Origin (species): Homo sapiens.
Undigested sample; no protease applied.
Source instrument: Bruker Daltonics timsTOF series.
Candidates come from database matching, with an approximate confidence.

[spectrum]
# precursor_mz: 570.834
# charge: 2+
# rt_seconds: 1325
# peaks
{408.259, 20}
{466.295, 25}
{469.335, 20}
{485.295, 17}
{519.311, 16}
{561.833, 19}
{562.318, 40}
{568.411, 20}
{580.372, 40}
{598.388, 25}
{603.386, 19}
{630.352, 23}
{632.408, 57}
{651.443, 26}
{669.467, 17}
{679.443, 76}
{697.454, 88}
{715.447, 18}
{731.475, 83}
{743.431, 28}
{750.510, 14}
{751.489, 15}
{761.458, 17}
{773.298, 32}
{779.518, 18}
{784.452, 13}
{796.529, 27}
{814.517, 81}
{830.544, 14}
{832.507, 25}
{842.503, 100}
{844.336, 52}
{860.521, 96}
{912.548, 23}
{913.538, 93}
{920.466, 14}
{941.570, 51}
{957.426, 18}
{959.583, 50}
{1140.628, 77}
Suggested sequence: EVKKLVYVY
Confidence in the match: 99%
PTMs: none
Explained intensity: 41%
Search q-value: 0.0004
Neutral mass: 1139.653 Da
Stretches of unproven order: E1-V2, K4-L5
Marked peaks: {"prec-NH3++": 562.32, "b5-H2O": 580.37, "b5": 598.39, "a6": 669.47, "b6-H2O": 679.44, "b6": 697.45, "y6": 784.45, "b7-H2O": 842.50, "b7": 860.52, "y7": 912.55, "b8-H2O": 941.57, "b8": 959.58}